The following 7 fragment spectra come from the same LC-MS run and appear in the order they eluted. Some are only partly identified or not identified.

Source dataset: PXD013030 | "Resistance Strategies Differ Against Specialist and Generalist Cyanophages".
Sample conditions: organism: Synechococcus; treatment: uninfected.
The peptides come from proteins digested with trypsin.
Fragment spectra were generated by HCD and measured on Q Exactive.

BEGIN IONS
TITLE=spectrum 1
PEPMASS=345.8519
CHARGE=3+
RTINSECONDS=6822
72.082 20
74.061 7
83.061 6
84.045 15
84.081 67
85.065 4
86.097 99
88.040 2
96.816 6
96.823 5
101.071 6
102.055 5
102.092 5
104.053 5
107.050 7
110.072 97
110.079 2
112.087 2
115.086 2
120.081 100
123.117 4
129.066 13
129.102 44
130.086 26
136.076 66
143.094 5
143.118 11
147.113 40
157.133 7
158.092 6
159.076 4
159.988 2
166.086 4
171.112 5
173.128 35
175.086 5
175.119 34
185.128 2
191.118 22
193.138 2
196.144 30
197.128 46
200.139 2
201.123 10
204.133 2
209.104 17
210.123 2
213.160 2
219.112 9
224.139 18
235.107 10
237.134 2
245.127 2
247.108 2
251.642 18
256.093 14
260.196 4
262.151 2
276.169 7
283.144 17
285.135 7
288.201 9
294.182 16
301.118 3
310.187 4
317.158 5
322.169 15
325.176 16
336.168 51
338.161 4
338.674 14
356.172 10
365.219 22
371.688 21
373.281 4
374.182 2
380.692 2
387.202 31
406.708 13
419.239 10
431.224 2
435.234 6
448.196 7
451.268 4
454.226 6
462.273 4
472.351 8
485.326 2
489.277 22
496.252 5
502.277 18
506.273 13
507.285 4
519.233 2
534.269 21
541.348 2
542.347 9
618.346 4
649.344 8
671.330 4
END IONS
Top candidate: no confident match

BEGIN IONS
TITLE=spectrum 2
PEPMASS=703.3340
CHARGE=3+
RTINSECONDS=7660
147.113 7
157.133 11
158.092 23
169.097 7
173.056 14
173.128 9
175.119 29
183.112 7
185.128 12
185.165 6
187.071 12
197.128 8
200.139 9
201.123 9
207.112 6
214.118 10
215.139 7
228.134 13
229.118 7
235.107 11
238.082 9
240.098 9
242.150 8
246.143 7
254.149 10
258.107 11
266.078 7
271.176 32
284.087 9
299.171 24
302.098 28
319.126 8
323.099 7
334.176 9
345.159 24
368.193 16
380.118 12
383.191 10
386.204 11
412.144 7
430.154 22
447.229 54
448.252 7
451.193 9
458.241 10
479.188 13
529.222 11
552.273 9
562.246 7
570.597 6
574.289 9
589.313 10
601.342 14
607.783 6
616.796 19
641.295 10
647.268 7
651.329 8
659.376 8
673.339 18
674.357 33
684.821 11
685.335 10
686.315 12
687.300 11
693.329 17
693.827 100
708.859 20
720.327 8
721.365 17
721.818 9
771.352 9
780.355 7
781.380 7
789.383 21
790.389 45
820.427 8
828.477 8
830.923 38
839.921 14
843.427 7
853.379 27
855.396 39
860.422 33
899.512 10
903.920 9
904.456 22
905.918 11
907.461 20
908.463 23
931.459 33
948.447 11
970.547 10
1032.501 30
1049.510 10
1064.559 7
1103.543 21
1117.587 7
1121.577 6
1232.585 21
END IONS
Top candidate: DGEQVYAIEATAADGEQK(+57.02)R - 50% / DGEQVYAIEATAADGE(+57.02)QKR - 20% / other - 30%
Too few site-determining ions to place the modification firmly.
Explained peaks (first sequence):
m/z 158.09: y_1-NH3
m/z 173.06: b_2
m/z 175.12: y_1
m/z 258.11: int AAD
m/z 284.09: b_3-H2O
m/z 302.10: b_3
m/z 334.18: int VYA
m/z 412.14: b_4-H2O
m/z 430.15: b_4
m/z 529.22: b_5
m/z 552.27: y_10^2+
m/z 616.80: y_11^2+
m/z 673.34: y_12^2+
m/z 674.36: y_5
m/z 708.86: y_13^2+
m/z 781.38: y_14-H2O^2+
m/z 789.38: y_6
m/z 790.39: y_14^2+
m/z 830.92: y_15-H2O^2+
m/z 839.92: y_15^2+
m/z 860.42: y_7
m/z 931.46: y_8
m/z 1032.50: y_9
m/z 1103.54: y_10
m/z 1232.59: y_11

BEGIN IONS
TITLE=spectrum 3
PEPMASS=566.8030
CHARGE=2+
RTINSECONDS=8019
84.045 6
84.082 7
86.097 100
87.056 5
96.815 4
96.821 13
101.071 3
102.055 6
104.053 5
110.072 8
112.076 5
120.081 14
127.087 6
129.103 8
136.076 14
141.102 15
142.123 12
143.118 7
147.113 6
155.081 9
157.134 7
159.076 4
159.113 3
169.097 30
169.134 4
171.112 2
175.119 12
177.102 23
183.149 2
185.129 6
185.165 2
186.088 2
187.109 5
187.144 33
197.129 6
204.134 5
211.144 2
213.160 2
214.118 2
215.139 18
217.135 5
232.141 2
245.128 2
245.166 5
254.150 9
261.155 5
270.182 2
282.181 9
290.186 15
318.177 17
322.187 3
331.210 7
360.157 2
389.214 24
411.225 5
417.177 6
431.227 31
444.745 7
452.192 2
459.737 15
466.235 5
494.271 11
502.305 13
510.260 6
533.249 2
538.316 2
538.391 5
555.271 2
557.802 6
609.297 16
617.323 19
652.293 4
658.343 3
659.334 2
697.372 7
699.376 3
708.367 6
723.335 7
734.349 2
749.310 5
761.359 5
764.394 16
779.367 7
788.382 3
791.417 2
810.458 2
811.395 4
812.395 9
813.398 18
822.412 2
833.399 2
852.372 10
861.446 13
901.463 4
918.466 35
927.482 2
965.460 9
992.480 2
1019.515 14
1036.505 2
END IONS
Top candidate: unidentified

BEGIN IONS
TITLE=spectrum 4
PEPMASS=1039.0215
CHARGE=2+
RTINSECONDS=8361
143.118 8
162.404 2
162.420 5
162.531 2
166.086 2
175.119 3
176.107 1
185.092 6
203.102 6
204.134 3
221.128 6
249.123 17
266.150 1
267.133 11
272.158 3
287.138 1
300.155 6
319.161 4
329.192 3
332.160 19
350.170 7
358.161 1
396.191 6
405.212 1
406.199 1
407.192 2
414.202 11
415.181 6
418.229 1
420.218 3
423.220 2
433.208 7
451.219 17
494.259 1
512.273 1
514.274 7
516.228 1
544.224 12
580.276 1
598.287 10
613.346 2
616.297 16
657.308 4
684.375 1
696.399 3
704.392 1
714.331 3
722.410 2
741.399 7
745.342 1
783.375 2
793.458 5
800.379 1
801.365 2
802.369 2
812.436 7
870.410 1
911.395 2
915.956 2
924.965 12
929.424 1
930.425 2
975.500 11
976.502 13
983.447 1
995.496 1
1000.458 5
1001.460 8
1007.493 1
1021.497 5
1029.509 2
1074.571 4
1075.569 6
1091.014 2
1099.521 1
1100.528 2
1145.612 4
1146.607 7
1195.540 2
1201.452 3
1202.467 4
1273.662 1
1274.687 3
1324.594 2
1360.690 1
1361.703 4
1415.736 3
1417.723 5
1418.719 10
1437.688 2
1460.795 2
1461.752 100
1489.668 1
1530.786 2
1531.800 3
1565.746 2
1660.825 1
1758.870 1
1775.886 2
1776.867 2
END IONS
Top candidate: unidentified

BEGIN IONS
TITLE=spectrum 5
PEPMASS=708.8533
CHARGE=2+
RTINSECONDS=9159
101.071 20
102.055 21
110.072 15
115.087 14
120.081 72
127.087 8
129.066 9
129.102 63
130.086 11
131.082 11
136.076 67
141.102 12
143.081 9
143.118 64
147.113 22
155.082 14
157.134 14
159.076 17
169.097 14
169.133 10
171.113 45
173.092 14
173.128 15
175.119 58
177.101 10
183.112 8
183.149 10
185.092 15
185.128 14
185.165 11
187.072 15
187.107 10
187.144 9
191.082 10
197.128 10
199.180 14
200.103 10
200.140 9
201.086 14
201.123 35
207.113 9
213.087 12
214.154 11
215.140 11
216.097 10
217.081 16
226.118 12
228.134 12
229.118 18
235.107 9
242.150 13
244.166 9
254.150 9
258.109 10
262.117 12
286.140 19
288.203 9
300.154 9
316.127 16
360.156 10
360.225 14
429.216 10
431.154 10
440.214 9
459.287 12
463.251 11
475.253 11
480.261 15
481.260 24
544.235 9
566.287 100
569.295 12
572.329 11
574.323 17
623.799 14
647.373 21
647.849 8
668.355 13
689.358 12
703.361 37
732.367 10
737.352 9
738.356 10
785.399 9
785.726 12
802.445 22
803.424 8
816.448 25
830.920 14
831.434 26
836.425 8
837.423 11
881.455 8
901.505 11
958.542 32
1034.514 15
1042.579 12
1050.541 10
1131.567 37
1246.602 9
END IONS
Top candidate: GLDPW(+31.99)IEVDGGVK - 90%
Explained peaks:
m/z 102.06: imm. E
m/z 129.10: y_1-H2O
m/z 130.09: y_1-NH3
m/z 143.12: a_2
m/z 147.11: y_1
m/z 171.11: b_2
m/z 286.14: b_3
m/z 360.23: y_4
m/z 429.22: int PW(+31.99)I
m/z 431.15: int DPW(+31.99)
m/z 475.25: y_5
m/z 566.29: y_10^2+
m/z 574.32: y_6
m/z 623.80: y_11^2+
m/z 703.36: y_7
m/z 816.45: y_8
m/z 1034.51: y_9
m/z 1131.57: y_10
m/z 1246.60: y_11

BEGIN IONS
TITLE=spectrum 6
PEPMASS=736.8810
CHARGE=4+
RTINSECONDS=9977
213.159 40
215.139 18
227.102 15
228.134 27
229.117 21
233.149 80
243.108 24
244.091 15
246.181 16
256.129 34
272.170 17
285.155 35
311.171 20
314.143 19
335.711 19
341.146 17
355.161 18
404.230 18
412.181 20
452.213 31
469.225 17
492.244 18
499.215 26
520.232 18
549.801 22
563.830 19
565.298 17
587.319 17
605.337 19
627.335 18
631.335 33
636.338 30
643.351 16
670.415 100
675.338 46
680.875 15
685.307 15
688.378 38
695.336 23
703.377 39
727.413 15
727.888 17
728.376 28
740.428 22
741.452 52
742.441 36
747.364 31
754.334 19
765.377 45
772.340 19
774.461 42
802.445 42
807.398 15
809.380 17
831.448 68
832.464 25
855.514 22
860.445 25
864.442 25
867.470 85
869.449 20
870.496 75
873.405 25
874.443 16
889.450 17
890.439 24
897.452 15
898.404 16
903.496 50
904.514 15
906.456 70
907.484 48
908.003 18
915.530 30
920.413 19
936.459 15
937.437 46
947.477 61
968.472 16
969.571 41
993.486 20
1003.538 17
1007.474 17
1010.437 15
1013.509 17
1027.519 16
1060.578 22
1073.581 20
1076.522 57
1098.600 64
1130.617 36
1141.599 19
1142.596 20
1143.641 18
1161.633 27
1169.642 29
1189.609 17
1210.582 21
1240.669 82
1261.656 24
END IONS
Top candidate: SSVPNEASPVNQPPEQIAEVEAPVVEVK as its M+1 isotope - 90%
Explained peaks:
m/z 246.18: y_2
m/z 256.13: b_3-H2O
m/z 311.17: int VPN
m/z 335.71: y_6^2+
m/z 341.15: int PNE
m/z 355.16: int PEQ
m/z 412.18: int PNEA
m/z 452.21: int QPPE
m/z 499.22: int PNEAS
m/z 549.80: y_10^2+
m/z 565.30: int PPEQI
m/z 636.34: int PPEQIA
m/z 670.42: y_6
m/z 685.31: b_7
m/z 741.45: y_7
m/z 754.33: b_8-H2O
m/z 772.34: b_8
m/z 867.47: y_16^2+
m/z 870.50: y_8
m/z 968.47: b_10
m/z 969.57: y_9
m/z 1098.60: y_10
m/z 1169.64: y_11
m/z 1210.58: b_12

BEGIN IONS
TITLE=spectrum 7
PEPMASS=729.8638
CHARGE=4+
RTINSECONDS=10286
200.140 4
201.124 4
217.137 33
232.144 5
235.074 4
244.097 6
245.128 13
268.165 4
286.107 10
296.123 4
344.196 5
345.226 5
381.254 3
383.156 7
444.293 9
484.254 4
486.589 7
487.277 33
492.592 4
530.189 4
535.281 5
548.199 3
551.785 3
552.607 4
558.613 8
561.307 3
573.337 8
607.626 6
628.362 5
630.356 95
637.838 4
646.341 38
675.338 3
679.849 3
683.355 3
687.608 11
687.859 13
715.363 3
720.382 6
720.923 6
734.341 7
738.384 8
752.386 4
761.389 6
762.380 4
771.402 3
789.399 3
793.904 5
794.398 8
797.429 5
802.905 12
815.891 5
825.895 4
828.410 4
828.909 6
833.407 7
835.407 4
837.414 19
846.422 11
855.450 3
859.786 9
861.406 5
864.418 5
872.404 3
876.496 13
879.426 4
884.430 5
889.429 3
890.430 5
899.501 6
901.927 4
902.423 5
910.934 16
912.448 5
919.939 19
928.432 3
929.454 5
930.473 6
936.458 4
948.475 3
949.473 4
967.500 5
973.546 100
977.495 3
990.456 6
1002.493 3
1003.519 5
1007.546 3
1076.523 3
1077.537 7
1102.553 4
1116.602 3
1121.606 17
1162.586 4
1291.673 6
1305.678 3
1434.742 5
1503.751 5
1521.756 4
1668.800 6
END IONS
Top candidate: SMDQVNALRPLNPSE(+57.02)SM(+15.99)PFVGEVLGR - 25% / SM(+15.99)DQVNALRPLNPSE(+57.02)SMPFVGEVLGR - 5% / (+57.02)-SMDQVNALRPLNPSESM(+15.99)PFVGEVLGR - 5% / other - 65%
Too few site-determining ions to place the modification firmly.
Explained peaks (first sequence):
m/z 232.14: y_2
m/z 235.07: int SM(+15.99)
m/z 245.13: int PF
m/z 344.20: int PFV
m/z 345.23: y_3
m/z 444.29: y_4
m/z 487.28: y_9^2+
m/z 551.79: y_10-H2O^2+
m/z 573.34: y_5
m/z 630.36: y_6
m/z 762.38: b_14^2+
m/z 789.40: y_14^2+
m/z 837.41: y_15-H2O^2+
m/z 846.42: y_15^2+
m/z 876.50: y_8
m/z 890.43: b_16-NH3^2+
m/z 973.55: y_9
m/z 1077.54: y_19-NH3^2+
m/z 1102.55: y_10-H2O
m/z 1121.61: y_20^2+